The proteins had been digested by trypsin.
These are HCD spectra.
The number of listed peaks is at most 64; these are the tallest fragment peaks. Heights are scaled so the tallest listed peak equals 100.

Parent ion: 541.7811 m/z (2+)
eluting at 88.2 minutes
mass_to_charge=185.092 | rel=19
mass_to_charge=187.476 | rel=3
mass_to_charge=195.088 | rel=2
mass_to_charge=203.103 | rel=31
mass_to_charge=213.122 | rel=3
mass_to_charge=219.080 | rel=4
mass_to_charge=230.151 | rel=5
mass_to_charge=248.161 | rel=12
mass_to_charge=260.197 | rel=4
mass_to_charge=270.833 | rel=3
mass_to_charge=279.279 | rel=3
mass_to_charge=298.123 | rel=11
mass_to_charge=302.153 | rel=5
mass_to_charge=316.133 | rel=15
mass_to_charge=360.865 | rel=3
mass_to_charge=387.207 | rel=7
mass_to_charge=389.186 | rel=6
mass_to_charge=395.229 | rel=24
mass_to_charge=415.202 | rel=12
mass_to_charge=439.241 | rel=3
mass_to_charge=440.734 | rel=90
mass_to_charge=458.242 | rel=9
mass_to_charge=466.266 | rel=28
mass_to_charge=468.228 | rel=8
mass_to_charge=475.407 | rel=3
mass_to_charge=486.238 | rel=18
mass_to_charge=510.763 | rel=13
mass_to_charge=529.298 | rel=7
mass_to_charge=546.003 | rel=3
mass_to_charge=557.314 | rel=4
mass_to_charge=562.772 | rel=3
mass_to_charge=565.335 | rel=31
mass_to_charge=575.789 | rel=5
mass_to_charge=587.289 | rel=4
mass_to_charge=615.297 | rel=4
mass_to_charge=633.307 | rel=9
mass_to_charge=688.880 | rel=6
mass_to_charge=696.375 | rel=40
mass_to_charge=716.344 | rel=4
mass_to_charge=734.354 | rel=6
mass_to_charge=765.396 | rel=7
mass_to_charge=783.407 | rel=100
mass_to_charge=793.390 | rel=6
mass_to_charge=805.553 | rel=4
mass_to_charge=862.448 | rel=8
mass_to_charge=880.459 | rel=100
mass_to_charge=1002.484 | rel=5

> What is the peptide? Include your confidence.
TTPSMVAFTK
Reliability: 0.99
Alternatives: none in contention

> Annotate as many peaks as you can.
185.092 b2-18
203.103 b2
219.080 internal SM
230.151 y2-18
248.161 y2
298.123 internal PSM-18
302.153 internal MVA
316.133 internal PSM
389.186 internal SMVA
395.229 y3
415.202 internal PSMV
440.734 y8^2
466.266 y4
486.238 internal PSMVA
565.335 y5
633.307 internal PSMVAF
696.375 y6
765.396 y7-18
783.407 y7
862.448 y8-18
880.459 y8

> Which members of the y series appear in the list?
y2, y3, y4, y5, y6, y7 and y8.

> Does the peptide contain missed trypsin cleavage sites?
No site was missed.

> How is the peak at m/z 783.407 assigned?
That's y7 at m/z 783.407, in other words the last 7 residues (SMVAFTK), charge 1+.

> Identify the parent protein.
Chaperone protein DnaK (dnaK, Q8KEP3), residues 35 to 44.